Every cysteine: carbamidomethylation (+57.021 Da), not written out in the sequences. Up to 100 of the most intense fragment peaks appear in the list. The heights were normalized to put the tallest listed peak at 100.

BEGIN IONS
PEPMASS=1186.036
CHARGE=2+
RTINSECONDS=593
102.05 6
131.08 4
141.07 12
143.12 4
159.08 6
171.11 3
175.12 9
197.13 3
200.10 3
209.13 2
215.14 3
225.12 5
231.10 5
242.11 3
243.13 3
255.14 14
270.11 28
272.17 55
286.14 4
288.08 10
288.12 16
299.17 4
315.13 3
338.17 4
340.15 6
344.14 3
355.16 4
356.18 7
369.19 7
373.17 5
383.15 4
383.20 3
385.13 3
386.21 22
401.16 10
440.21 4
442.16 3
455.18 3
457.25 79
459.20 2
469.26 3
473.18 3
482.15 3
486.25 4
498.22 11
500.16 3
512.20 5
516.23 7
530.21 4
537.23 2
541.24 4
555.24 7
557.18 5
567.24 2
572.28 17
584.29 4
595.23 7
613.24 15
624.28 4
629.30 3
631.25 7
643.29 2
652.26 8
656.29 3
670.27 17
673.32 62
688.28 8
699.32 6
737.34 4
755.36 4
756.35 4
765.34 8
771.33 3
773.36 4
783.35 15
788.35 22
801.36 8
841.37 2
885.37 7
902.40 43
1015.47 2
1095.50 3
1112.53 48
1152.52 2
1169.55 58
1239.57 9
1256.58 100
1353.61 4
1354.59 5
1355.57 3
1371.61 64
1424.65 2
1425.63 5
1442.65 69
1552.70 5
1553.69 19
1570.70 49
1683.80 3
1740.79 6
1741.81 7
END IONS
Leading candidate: GTELDDGIQADSGPINDTDANPR
Assignment confidence: very high, 99%
Competing matches: none in contention
Calculated mass: 2370.0571 Da
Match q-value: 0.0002
Order not fixed by the main ion series: G1-T2, L4-D5
Interpreted peaks: 175.12 -> y1, 272.17 -> y2, 386.21 -> y3, 457.25 -> y4, 572.28 -> y5, 673.32 -> y6, 788.35 -> y7, 902.40 -> y8, 1015.47 -> y9, 1112.53 -> y10, 1169.55 -> y11, 1256.58 -> y12, 1371.61 -> y13, 1442.65 -> y14, 1570.70 -> y15, 1683.80 -> y16, 159.08 -> b2, 288.12 -> b3, 516.23 -> b5, 631.25 -> b6, 688.28 -> b7, 801.36 -> b8, 255.14 -> y2-NH3, 369.19 -> y3-NH3, 771.33 -> y7-NH3, 885.37 -> y8-NH3, 1095.50 -> y10-NH3, 1152.52 -> y11-NH3, 1239.57 -> y12-NH3, 1354.59 -> y13-NH3, 1424.65 -> y14-H2O, 1425.63 -> y14-NH3, 1552.70 -> y15-H2O, 1553.69 -> y15-NH3, 141.07 -> b2-H2O, 270.11 -> b3-H2O, 383.20 -> b4-H2O, 498.22 -> b5-H2O, 613.24 -> b6-H2O, 670.27 -> b7-H2O, 783.35 -> b8-H2O, 131.08 -> a2, 773.36 -> a8, 143.12 -> internal GI-CO, 171.11 -> internal GI, 200.10 -> internal QA, 215.14 -> internal EL-CO, 225.12 -> internal EL-H2O, 231.10 -> internal TE, 242.11 -> internal SGP, 243.13 -> internal EL, 286.14 -> internal DGI, 288.08 -> internal DDG, 299.17 -> internal GIQ, 315.13 -> internal QAD, 344.14 -> internal LDD, 440.21 -> internal PIND, 473.18 -> internal ELDD, 656.29 -> internal PINDTD, 102.05 -> imm E

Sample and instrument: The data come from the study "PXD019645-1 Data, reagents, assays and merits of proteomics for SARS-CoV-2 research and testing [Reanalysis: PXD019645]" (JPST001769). Cleavage enzyme: trypsin. MS instrument: Orbitrap Fusion Lumos.